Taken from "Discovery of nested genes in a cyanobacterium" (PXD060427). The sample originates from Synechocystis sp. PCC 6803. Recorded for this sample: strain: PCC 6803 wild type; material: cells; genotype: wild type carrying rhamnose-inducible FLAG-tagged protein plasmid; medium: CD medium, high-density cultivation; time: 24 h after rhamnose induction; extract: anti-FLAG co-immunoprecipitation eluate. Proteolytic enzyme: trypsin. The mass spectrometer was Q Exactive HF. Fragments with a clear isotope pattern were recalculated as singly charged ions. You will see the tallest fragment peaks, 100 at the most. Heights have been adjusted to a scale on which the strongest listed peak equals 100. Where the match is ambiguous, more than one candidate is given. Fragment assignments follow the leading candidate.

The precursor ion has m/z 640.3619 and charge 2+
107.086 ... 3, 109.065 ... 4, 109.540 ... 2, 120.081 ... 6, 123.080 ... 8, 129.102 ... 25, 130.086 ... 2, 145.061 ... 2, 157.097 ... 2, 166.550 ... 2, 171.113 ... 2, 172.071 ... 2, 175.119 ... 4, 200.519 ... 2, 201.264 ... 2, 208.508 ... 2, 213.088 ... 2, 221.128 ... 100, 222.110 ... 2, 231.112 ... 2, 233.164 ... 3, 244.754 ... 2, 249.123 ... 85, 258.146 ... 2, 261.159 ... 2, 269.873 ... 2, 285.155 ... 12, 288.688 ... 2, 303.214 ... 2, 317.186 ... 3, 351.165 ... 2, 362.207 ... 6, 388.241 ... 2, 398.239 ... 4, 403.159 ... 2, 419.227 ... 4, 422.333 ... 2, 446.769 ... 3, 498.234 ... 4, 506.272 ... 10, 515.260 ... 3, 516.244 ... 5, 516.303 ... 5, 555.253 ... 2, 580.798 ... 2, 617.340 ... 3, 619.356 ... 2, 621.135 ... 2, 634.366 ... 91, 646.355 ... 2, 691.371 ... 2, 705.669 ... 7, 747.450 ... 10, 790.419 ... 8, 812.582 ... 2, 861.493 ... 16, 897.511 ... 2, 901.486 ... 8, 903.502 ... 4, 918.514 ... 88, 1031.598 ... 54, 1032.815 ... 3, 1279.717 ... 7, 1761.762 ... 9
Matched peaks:
303.21  y2 +RK
634.37  y5 +PAY
747.45  y6 +L
861.49  y7 +N
918.51  y8 +G
1031.60  y9 +I
516.30  y9^2
249.12  b2 +TF
362.21  b3 +I
419.23  b4 +G
646.36  b6 +NL
129.10  y1-18
130.09  y1-17
617.34  y5-17
901.49  y8-17
231.11  b2-18
515.26  b5-18
516.24  b5-17
221.13  a2
1279.72  precursor
171.11  internal-IG
172.07  internal-GN
233.16  internal-FI-28
261.16  internal-FI
285.16  internal-IGN
398.24  internal-IGNL
120.08  Imm-F
Candidates:
1. TFIGNLPAYRK	secure
Modifications: none; Elemental formula: C60H94N16O15; Calculated monoisotopic mass: 1278.7085 Da; Precursor mass error: +0.6 ppm; From protein: Photosystem I reaction center subunit XI (psaL, P37277); Protein positions: 32-42; Measured neutral mass: 1278.709 Da; Order not fixed by the main ion series: T1-F2, P7-Y9, R10-K11